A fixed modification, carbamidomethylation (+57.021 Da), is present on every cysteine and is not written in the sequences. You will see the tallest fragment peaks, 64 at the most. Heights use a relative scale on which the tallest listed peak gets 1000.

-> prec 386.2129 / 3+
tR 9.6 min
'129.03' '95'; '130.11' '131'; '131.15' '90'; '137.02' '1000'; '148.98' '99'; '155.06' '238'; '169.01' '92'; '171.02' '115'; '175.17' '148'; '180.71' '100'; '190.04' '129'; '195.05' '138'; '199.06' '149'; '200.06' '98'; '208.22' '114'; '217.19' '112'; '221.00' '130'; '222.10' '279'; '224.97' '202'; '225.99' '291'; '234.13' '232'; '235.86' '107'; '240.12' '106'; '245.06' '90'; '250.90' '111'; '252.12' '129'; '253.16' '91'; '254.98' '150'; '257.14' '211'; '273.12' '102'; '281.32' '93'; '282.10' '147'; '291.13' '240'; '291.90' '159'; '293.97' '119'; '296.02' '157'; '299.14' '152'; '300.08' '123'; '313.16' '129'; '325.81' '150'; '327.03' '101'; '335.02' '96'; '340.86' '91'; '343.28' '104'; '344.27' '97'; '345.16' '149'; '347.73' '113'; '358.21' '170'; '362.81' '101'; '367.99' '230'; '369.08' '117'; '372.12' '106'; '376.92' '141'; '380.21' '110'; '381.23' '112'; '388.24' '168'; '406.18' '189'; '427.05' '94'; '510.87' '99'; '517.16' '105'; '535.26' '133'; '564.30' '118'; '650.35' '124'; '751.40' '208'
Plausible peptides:
1. K[+8.0142]APTTDEDK[+8.0142]K[+8.0142] (confidence 0.99)
PTMs: a heavy SILAC label on K1, a heavy SILAC label on K9 and a heavy SILAC label on K10 | Precursor mass error: -2.5 ppm | Share of listed intensity explained: 29% | Observed mass: 1155.617 Da
Fragment matches: y1-18 (137.02); y2 (291.13); y1 (155.06); y6 or b7 (751.40); y3 or b4 (406.18); y3-18 or b4-18 (388.24); y5(2+) (325.81); y4 (535.26); b2-18 (190.04); y5 (650.35); y2-18 (273.12); y9(2+) (510.87)

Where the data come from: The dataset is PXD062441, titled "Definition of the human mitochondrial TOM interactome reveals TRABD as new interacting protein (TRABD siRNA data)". organism=Homo sapiens. Experimental condition: strain: HEK293 Flp-In T-REx; material: whole cell lysate; medium: SILAC DMEM high glucose with 10% dialyzed FBS; time: 72 h after siRNA transfection; silac mix: TRABD siRNA versus non-targeting siRNA. The proteins were cleaved with trypsin. Setup: Orbitrap Ascend, HCD. Expect fragment mass errors of up to 0.5 m/z.